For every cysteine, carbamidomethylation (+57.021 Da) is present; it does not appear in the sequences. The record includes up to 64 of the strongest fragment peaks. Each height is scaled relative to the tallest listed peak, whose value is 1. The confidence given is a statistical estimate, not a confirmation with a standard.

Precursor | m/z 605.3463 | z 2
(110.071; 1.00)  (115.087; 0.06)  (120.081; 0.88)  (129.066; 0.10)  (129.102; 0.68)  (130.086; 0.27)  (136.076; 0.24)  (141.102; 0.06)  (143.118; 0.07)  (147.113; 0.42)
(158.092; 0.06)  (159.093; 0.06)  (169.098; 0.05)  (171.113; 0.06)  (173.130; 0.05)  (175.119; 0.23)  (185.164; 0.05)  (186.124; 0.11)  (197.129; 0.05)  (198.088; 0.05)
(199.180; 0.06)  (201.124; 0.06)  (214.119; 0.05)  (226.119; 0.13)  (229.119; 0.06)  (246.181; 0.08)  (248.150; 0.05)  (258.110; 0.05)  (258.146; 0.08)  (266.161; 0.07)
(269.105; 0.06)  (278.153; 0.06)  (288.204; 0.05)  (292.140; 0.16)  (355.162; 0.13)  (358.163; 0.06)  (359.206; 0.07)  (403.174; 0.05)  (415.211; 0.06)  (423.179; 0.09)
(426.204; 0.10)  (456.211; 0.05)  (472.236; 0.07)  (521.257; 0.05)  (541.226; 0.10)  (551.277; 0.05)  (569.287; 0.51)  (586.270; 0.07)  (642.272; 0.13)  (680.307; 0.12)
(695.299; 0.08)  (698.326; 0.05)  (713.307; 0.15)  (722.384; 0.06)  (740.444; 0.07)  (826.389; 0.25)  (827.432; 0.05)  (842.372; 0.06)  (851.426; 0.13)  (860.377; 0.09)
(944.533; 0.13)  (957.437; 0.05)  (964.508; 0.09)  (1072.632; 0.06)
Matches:
1) HKDIIDELVK (99%)
Mods: none
Calculated monoisotopic mass: 1208.6765 Da
Share of listed intensity explained: 36%
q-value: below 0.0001
From protein: Dystonin (DST, G1T6S4)
Position in protein: 3840-3849
Species: Oryctolagus cuniculus
Neutral mass: 1208.678 Da
Order not shown by the fragments: D3-D6
Identified fragments: H immonium at 110.071, y1-H2O at 129.102, y1 at 147.113, y1-NH3 at 130.086, y8 at 944.533, b7 at 851.426, b8 at 964.508, y2 at 246.181, b2 at 266.161, int. IDE at 358.163, b6 at 722.384, y9 at 1072.632, b2-H2O at 248.150
Probably mixed in: TPQEADAFMGAEPGHMK (3+, m/z 606.27): y2 at 278.153, y3 at 415.211, b4 at 456.211, y4 at 472.236, y5 at 569.287, b6 at 642.272, y6 at 698.326, b7 at 713.307, y8 at 826.389, b8 at 860.377

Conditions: The origin of the sample is Oryctolagus cuniculus. Sample conditions: material: brain-derived extracellular vesicles. Digestion protease: trypsin. Which instrument? Orbitrap Exploris 240.